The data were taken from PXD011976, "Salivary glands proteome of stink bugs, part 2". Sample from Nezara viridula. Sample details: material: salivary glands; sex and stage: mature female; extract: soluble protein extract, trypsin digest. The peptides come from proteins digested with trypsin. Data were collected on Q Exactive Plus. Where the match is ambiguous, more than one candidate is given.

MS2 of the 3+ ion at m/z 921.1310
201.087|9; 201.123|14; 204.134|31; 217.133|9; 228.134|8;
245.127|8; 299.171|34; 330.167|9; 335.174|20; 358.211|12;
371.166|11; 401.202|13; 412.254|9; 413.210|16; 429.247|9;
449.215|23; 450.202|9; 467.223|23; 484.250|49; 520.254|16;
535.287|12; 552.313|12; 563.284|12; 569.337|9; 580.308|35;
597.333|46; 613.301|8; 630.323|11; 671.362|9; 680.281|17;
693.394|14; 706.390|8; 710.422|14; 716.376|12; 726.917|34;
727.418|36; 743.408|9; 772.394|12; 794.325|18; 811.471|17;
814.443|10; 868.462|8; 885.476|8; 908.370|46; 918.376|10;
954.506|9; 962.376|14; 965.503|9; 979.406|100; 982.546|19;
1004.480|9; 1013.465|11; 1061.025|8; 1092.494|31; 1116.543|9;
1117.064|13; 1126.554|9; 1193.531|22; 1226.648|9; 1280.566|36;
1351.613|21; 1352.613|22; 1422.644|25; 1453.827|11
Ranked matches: {"ANINAILTGNPFLAASTIANNC(+57.02)ANMGK": "high"}
Mods: carbamidomethylation on C22
Formula: C117H193N35O38S2
Calculated mass: 2760.3687 Da
Precursor error: +0.9 ppm
Matched intensity: 69%
Bonds covered: 21 of 26
Peak assignments:
201.087|9 = ?; 201.123|14 = ?; 204.134|31 = y2; 217.133|9 = internal-PF-CO; 228.134|8 = internal-NI;
245.127|8 = internal-PF; 299.171|34 = b3; 330.167|9 = ?; 335.174|20 = y3; 358.211|12 = internal-PFL;
371.166|11 = ?; 401.202|13 = ?; 412.254|9 = internal-INAI; 413.210|16 = b4; 429.247|9 = internal-PFLA;
449.215|23 = y4; 450.202|9 = ?; 467.223|23 = b5-NH3; 484.250|49 = b5; 520.254|16 = y5;
535.287|12 = ?; 552.313|12 = ?; 563.284|12 = ?; 569.337|9 = a6; 580.308|35 = b6-NH3;
597.333|46 = b6; 613.301|8 = ?; 630.323|11 = ?; 671.362|9 = ?; 680.281|17 = y6;
693.394|14 = b7-NH3; 706.390|8 = ?; 710.422|14 = b7; 716.376|12 = ?; 726.917|34 = ?;
727.418|36 = ?; 743.408|9 = ?; 772.394|12 = ?; 794.325|18 = y7; 811.471|17 = b8;
814.443|10 = ?; 868.462|8 = ?; 885.476|8 = ?; 908.370|46 = y8; 918.376|10 = ?;
954.506|9 = ?; 962.376|14 = y9-NH3; 965.503|9 = b10-NH3; 979.406|100 = y9; 982.546|19 = b10;
1004.480|9 = ?; 1013.465|11 = ?; 1061.025|8 = ?; 1092.494|31 = y10; 1116.543|9 = ?;
1117.064|13 = ?; 1126.554|9 = ?; 1193.531|22 = y11; 1226.648|9 = b12; 1280.566|36 = y12;
1351.613|21 = y13; 1352.613|22 = y13+i; 1422.644|25 = y14; 1453.827|11 = ?